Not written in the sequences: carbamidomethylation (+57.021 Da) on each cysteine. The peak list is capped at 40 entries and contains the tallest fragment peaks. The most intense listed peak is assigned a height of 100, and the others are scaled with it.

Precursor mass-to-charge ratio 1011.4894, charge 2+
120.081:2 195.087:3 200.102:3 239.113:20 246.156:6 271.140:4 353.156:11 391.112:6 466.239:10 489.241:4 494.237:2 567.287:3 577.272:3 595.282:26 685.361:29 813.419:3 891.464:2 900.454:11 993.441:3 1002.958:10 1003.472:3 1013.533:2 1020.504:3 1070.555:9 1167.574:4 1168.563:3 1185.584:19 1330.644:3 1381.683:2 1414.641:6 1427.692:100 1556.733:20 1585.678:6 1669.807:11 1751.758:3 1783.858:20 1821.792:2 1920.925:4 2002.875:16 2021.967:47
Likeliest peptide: THNLEPYFES(+27.99)FINNLR
Estimated probability: 0.80
Neutral mass: 2020.964 Da
Annotation: y7 at 891.464; y8 at 1020.504; y9 at 1167.574; y10 at 1330.644; y11 at 1427.692; y12 at 1556.733; y13 at 1669.807; y14 at 1783.858; y15 at 1920.925; b2 at 239.113; b3 at 353.156; b4 at 466.239; b5 at 595.282; y8-NH3 at 1003.472; b5-H2O at 577.272; a5 at 567.287; parent at 2021.967; int. FINN at 489.241; int. HNLE at 494.237; imm. F at 120.081

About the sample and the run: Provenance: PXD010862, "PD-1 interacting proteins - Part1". In terms of species, the sample is from Mus musculus. Recorded for this sample: material: CD4+ effector T cells; extract: Strep-Tactin affinity purification of PD-1 complexes. Digestion: trypsin. The measurements were made on Orbitrap Fusion Lumos. The software merged each recognised isotope cluster into one peak at charge 1.